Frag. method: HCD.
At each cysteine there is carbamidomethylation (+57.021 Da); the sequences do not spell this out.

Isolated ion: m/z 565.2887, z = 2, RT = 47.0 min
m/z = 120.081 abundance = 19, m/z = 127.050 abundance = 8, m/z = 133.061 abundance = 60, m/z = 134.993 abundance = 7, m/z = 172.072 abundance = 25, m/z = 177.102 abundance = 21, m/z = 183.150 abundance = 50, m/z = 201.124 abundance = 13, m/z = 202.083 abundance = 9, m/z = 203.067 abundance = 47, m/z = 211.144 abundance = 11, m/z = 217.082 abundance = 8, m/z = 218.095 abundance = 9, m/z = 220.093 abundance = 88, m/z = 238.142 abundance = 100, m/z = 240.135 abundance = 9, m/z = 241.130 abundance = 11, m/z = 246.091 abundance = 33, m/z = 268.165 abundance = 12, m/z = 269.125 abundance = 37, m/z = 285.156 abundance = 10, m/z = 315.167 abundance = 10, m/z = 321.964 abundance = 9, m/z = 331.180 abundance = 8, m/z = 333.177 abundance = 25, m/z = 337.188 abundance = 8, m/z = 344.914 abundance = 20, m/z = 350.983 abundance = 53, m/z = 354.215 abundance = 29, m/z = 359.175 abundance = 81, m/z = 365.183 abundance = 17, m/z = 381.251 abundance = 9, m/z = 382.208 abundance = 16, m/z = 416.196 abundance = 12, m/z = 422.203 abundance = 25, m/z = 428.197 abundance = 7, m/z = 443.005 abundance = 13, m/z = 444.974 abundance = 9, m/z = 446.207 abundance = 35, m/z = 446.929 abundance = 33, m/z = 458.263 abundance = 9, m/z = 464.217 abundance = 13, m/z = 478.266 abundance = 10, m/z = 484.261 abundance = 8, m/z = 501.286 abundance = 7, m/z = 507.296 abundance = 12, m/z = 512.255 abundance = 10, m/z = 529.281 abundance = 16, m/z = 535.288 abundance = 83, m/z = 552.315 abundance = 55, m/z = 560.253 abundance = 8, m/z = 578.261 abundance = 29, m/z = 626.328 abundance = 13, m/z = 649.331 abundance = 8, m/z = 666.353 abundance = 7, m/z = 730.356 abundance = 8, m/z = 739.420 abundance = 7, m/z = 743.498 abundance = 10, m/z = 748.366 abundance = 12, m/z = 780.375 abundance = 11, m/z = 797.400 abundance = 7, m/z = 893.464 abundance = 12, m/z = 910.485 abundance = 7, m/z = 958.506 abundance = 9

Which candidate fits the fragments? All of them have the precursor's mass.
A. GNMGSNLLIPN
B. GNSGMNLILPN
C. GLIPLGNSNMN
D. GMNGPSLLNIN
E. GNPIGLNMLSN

Answer: E (GNPIGLNMLSN). Matched fragment ions of the b and y series: 3 for A, 3 for B, 2 for C, 1 for D and 14 for E.

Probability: 0.99
Assignments:
m/z 133.06: y1
m/z 172.07: b2
m/z 183.15: internal PI-CO
m/z 201.12: internal LS
m/z 202.08: y2-H2O
m/z 203.07: y2-NH3
m/z 211.14: internal PI
m/z 218.10: internal NM-CO
m/z 220.09: y2
m/z 241.13: a3
m/z 246.09: internal NM
m/z 268.17: internal PIG
m/z 269.13: b3
m/z 285.16: internal GLN
m/z 315.17: y3-H2O
m/z 333.18: y3
m/z 354.22: a4
m/z 359.18: internal LNM
m/z 365.18: b4-NH3
m/z 381.25: internal PIGL
m/z 382.21: b4
m/z 416.20: internal GLNM
m/z 422.20: b5-NH3
m/z 446.21: y4-H2O
m/z 464.22: y4
m/z 535.29: b6-NH3
m/z 552.32: b6
m/z 560.25: y5-H2O
m/z 578.26: y5
m/z 649.33: b7-NH3
m/z 666.35: b7
m/z 730.36: y7-H2O
m/z 748.37: y7
m/z 780.38: b8-NH3
m/z 797.40: b8
m/z 893.46: b9-NH3
m/z 910.49: b9
m/z 958.51: y9